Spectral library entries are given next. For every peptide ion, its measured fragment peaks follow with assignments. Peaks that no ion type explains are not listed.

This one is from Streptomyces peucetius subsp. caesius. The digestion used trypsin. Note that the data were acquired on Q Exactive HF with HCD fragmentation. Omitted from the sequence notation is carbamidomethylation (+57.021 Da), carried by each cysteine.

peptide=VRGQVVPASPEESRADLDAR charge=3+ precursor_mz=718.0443
157.1083 2 y1-18
158.0923 6 y1-17
175.1191 35 y1
186.0873 2 GQ internal
187.0720 2 AD internal
197.1275 2 VP internal
229.1294 3 y2-17
239.1499 7 b2-17
246.1561 100 y2
256.1755 3 b2
313.1957 2 b3
344.1515 2 y3-17
452.2361 5 y8(2+)
474.2656 6 y4
516.7547 3 y9(2+)
523.2952 4 b5-17
540.3223 4 b5
611.3988 3 a6
622.3674 2 b6-17
639.3931 6 b6
660.3409 2 y6
757.3701 6 y14(2+)
839.9251 10 b16(2+)
876.5063 2 b9-18
894.5130 3 b9
944.9717 3 b18-18(2+)
948.9656 5 y18(2+)
953.9855 60 b18(2+)
1015.4656 2 y9-17
1120.6106 3 b11
1249.6405 4 b12
Assignment confidence: very strong, 99%

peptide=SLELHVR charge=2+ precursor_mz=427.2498
60.0451 5 a1
72.0815 23 imm V
84.0452 5 imm E-18
86.0970 59 imm L/I
102.0555 5 imm E
110.0716 23 imm H
112.0875 4 imm R-17
158.0921 3 y1-17
173.1287 100 a2
175.1192 29 y1
183.1130 2 b2-18
201.1233 25 b2
215.1391 6 LE-28 internal
223.1550 5 LH-28 internal
243.1332 2 LE internal
251.1501 5 LH internal
262.6702 4 y4(2+)
274.1870 8 y2
318.1860 12 y5-18(2+)
327.1917 5 y5(2+)
330.1662 4 b3
383.7304 3 y6(2+)
411.2478 18 y3
524.3322 19 y4
635.3644 4 y5-18
653.3699 23 y5
Assignment confidence: very strong, 99%

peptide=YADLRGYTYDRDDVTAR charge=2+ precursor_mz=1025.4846
157.1099 6 y1-18
158.0929 4 y1-17
175.1191 26 y1
246.1583 5 y2
330.1751 5 y3-17
347.2026 6 y3
350.1361 7 b3
446.2721 63 y4
544.2753 17 y5-17
561.2997 100 y5
619.3206 12 b5
659.2925 4 y6-17
676.3297 23 b6
802.8602 8 b13(2+)
814.4180 8 y7-18
815.4096 13 y7-17
832.4234 28 y7
841.9178 24 y14-18(2+)
842.4130 41 y14-17(2+)
850.9267 27 y14(2+)
894.3981 10 b15-17(2+)
929.4290 6 y8-18
938.4266 23 b16(2+)
1016.4807 72 p-18(2+)
1016.9758 98 p-17(2+)
1218.5452 51 b10
1374.6417 9 b11
1471.6697 11 b12-18
1472.6310 16 b12-17
1489.6935 15 b12
1587.6685 12 b13-17
Assignment confidence: very strong, 99%

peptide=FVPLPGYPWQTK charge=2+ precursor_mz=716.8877
101.0714 6 imm Q
120.0810 71 imm F
129.1026 19 y1-18
130.0862 8 y1-17
136.0759 22 imm Y
147.1124 9 y1
159.0914 6 imm W
219.1492 48 a2
247.1440 18 b2
248.1607 6 y2
268.1641 4 LPG internal
318.1460 18 PGY internal
344.1948 9 b3
358.2125 6 y3-18
359.1950 8 y3-17
376.2192 6 y3
412.1994 15 PWQ internal
415.1976 5 PGYP internal
488.7487 41 y8(2+)
513.2491 5 PWQT internal
641.3410 6 y5-18
659.3516 68 y5
729.3361 9 PGYPWQ internal
822.4163 15 y6
879.4358 14 y7
958.4769 7 y8-18
976.4897 100 y8
Assignment confidence: very strong, 99%

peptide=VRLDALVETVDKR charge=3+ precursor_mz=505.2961
112.0873 3 imm R-17
120.0811 12 b2-17(2+)
143.5976 3 y2-17(2+)
157.1337 5 AL-28 internal
158.0928 4 y1-17
173.1286 9 TV-28 internal
175.1194 38 y1
185.1284 4 AL internal
185.1650 4 LV-28 internal
201.1233 9 TV internal
213.1602 2 LV internal
229.1195 6 LD internal
239.1494 4 b2-17
244.1296 3 DK internal
256.1754 2 b2
259.1567 2 y4(2+)
286.1849 3 y2-17
300.1549 2 LDA internal
303.2140 90 y2
309.6813 7 y5(2+)
365.1978 9 y6-18(2+)
374.2047 2 y6(2+)
401.2134 3 y3-17
418.2405 15 y3
423.7397 2 y7(2+)
484.2882 27 b4
499.2923 2 b9(2+)
517.3100 10 y4
527.3312 3 a5
555.3254 59 b5
618.3569 36 y5
640.4158 19 a6
668.4091 100 b6
729.3896 13 y6-18
739.4778 11 a7
747.3994 41 y6
767.4794 24 b7
828.4470 2 y7-18
846.4666 11 y7
896.5252 10 b8
979.5443 2 b9-18
997.5632 2 b9
Assignment confidence: very strong, 99%